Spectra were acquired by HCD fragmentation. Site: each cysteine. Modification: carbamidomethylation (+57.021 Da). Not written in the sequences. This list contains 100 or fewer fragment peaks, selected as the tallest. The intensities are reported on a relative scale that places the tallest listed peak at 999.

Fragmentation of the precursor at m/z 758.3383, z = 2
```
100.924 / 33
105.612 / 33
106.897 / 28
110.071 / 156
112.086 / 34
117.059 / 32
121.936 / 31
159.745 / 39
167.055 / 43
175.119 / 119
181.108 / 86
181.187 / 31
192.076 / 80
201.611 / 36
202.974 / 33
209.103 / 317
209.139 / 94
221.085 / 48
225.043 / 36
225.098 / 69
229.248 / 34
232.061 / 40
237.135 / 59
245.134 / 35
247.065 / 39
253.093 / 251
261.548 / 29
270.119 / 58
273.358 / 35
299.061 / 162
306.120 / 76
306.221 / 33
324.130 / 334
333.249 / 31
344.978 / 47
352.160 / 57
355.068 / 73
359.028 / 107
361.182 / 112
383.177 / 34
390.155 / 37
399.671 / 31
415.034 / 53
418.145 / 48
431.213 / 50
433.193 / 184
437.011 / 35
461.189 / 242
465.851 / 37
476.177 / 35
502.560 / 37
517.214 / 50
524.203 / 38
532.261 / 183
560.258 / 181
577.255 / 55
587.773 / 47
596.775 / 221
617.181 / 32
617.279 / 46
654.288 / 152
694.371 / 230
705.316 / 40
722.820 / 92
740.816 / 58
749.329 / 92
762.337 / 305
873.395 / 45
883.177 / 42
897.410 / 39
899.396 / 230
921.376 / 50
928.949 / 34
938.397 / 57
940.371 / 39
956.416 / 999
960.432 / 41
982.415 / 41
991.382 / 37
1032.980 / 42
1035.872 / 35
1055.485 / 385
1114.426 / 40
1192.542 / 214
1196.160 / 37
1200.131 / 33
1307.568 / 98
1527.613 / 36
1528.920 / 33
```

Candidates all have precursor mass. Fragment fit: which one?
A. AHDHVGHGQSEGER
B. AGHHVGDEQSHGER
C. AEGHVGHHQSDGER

A.

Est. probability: 0.99
Peak assignments: {"110.071": "imm H", "112.086": "imm R-17", "175.119": "y(1)", "181.108": "a(2)", "209.103": "b(2)", "209.139": "int. HV-28", "225.098": "int. HD-28", "237.135": "int. HV", "253.093": "int. HD", "306.120": "b(3)-18", "324.130": "b(3)", "352.160": "int. DHV", "361.182": "y(3)", "431.213": "int. HVGH", "433.193": "a(4)", "461.189": "b(4)", "532.261": "a(5)", "560.258": "b(5)", "577.255": "y(5)", "587.773": "y(11)-18^2", "596.775": "y(11)^2", "617.279": "b(6)", "654.288": "y(12)^2", "705.316": "y(6)", "722.820": "y(13)^2", "749.329": "precursor-18^2", "762.337": "y(7)", "899.396": "y(8)", "938.397": "y(9)-18", "956.416": "y(9)", "1055.485": "y(10)", "1192.542": "y(11)", "1307.568": "y(12)"}